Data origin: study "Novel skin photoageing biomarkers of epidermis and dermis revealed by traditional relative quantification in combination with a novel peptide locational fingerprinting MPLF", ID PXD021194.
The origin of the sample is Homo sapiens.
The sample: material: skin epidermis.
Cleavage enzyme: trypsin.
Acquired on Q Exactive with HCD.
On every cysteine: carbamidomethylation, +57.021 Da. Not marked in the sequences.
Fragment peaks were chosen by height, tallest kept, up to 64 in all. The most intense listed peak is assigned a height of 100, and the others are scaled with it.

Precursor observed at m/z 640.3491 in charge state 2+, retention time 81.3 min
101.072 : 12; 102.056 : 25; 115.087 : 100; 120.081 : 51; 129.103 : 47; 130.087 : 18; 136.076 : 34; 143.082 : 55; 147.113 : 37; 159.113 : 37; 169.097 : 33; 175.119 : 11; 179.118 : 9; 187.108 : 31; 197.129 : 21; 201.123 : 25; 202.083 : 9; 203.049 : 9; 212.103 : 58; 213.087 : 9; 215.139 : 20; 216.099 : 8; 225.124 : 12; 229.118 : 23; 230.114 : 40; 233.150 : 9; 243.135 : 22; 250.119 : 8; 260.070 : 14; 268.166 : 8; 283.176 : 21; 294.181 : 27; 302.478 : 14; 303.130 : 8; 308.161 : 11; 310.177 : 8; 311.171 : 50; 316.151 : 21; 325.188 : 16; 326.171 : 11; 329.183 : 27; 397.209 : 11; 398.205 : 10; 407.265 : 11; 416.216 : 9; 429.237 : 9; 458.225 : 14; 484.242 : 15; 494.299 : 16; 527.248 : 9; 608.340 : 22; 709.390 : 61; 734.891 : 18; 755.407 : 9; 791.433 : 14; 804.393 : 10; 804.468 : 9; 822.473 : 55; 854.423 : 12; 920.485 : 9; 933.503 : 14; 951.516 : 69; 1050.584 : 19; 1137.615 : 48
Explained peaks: y1 147.11, y2 294.18, y3 407.27, y4 494.30, y5 608.34, y6 709.39, y7 822.47, y8 951.52, y9 1050.58, y10 1137.62, b1 143.08, b2 230.11, b3 329.18, b4 458.23, y1-H2O 129.10, y1-NH3 130.09, y7-H2O 804.47, y8-H2O 933.50, b2-H2O 212.10, b3-H2O 311.17, a1 115.09, internal SV-CO 159.11, internal SV-H2O 169.10, internal SV 187.11, internal LT-H2O 197.13, internal SL 201.12, internal NS 202.08, internal LT 215.14, internal TN 216.10, internal EL-H2O 225.12, internal VE 229.12, internal EL 243.14, internal TNS 303.13, internal SVE 316.15, internal LTNS 416.22, internal SVEL 429.24, immonium E 102.06, immonium F 120.08
Proposed peptides:
1. (carb)-VSVELTNSLFK (0.90)
Modified residues: carbamylation on the N-terminus; Chemical formula: C57H94N14O19; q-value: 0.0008; Source protein: Junction plakoglobin (JUP, P14923); Position in protein: 664-674; Protein's organism: Homo sapiens; Stretches of unproven order: none